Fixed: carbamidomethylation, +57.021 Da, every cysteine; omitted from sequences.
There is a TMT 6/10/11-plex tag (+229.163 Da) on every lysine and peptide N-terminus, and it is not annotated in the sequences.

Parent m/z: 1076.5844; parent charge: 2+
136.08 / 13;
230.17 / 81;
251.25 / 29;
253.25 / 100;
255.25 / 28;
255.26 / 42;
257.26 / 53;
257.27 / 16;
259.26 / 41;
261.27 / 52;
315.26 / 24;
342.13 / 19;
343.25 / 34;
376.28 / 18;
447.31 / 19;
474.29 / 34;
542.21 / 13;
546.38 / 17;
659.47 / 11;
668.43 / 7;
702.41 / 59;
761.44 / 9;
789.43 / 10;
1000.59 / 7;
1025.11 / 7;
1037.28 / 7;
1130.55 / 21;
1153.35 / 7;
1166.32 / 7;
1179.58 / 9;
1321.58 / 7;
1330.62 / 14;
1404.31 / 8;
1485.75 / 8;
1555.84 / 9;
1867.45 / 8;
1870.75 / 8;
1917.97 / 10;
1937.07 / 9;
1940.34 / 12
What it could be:
- LMLDSPEDAEYIVAK - confident, 99%
Elemental formula: C91[13C]8H160N18[15N]2O30S; Calculated mass: 2151.1539 Da; Precursor mass error: +0.2 ppm; Bonds covered: 10 of 14; Observed mass: 2151.154 Da; Residues whose order the peaks leave open: L3-D4, P6-D8, A9-E10
Matched peaks: 230.17 -> tag ion; 702.41 -> b4; 343.25 -> b1; 474.29 -> b2; 315.26 -> a1; 1130.55 -> b8; 447.31 -> y2; 342.13 -> internal PED; 376.28 -> y1; 546.38 -> y3; 1330.62 -> b10; 542.21 -> internal PEDAE; 136.08 -> imm Y; 659.47 -> y4; 789.43 -> b5; 761.44 -> a5

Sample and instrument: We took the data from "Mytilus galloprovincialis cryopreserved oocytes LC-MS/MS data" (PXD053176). The analysed material came from Mytilus galloprovincialis. Experimental condition: material: oocytes; multiplexed conditions: seawater control, DMSO 1.5 M, ethylene glycol 1.5 M, each cryoprotectant with flash freezing or monitored slow freezing; fraction: 4. Digestion enzyme: trypsin. Acquisition was done on LTQ Orbitrap Elite.